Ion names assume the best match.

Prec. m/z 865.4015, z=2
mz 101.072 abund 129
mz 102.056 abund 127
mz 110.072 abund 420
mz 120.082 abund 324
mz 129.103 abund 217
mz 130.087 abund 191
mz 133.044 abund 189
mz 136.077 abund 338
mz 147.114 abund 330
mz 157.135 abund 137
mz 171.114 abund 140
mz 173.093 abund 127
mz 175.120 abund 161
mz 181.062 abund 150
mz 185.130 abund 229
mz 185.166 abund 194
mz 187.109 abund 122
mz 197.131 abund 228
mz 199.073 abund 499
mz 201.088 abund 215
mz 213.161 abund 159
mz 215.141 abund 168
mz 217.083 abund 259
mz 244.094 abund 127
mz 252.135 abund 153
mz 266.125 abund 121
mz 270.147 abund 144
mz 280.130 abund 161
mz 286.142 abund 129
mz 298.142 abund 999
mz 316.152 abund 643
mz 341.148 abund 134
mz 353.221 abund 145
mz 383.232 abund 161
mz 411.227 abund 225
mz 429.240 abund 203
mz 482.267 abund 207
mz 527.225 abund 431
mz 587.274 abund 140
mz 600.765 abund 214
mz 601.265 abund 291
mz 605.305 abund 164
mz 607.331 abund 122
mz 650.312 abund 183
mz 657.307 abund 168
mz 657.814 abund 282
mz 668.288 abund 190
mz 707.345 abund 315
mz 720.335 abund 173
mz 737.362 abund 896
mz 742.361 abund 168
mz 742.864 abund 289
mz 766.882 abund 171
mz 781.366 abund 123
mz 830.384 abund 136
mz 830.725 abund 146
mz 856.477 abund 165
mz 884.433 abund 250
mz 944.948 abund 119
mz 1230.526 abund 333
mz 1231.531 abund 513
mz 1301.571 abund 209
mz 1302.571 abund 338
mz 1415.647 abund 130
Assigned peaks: 527.225 y4 | 737.362 y6 +PL | 884.433 y7 +F | 1230.526 y10 +GC[Carbamidomethyl]E | 1301.571 y11 +A | 217.083 b2 +ES | 316.152 b3 +V | 429.240 b4 +L | 244.094 y2-H2O | 720.335 y6-NH3 | 199.073 b2-H2O | 298.142 b3-H2O | 411.227 b4-H2O | 482.267 b5-H2O | 102.056 a1 | 157.135 int LA-CO | 185.130 int LA | 185.166 int VL-CO | 187.109 int SV | 213.161 int VL | 266.125 int HQ | 605.305 int PLHQE | 101.072 immonium Q | 110.072 immonium H | 120.082 immonium F | 133.044 immonium C(cam)
Match: ESVLAGC[Carbamidomethyl]EFPLHQEN (0.99)
Modified residues: carbamidomethylation on C7
Formula: C74H112N20O26S
Theoretical neutral mass: 1728.7777 Da
Precursor neutral mass: 1728.788 Da

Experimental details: The sample was obtained from Homo sapiens. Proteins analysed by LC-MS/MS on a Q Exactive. Method used for fragmentation: HCD.